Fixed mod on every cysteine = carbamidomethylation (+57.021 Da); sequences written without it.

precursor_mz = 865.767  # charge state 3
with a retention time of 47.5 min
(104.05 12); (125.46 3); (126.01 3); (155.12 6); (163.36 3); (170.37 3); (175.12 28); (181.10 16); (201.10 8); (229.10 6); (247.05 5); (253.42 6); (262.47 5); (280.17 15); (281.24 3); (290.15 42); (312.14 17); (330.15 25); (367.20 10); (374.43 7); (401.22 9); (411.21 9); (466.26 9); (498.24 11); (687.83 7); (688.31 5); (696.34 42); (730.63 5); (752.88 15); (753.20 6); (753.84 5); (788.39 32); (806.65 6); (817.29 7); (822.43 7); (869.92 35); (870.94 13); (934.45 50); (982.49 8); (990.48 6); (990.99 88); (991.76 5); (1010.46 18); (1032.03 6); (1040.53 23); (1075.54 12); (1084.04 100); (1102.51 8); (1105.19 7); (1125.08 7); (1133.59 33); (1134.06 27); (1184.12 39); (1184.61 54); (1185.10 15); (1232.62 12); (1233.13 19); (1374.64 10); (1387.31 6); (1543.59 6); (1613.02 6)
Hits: {"MPTVSVLEYALPQRPPQGPEDDR": "99%"}
Elemental formula: C113H179N31O37S | Theoretical neutral mass: 2594.2799 Da | Cleavages seen: 14 of 22 | Neutral mass: 2594.279 Da | Order taken from the database: P12-R14, P15-D21
Assigned peaks: [(104.05, "imm M"), (175.12, "y1"), (201.10, "a2"), (229.10, "b2"), (290.15, "y2"), (312.14, "b3-H2O"), (330.15, "b3"), (411.21, "b4-H2O"), (498.24, "b5-H2O"), (687.83, "y12-NH3^2"), (696.34, "y12^2"), (752.88, "y13^2"), (788.39, "y14^2"), (869.92, "y15^2"), (934.45, "y16^2"), (982.49, "y17-NH3^2"), (990.99, "y17^2"), (1010.46, "y9"), (1032.03, "y18-NH3^2"), (1040.53, "y18^2"), (1075.54, "y19-NH3^2"), (1084.04, "y19^2"), (1125.08, "y20-NH3^2"), (1133.59, "y20^2"), (1184.12, "y21^2"), (1232.62, "y22^2"), (1233.13, "y22^2 M+1"), (1374.64, "y12-NH3")]

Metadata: Fragmentation = HCD. The sample consists of synthetic peptides.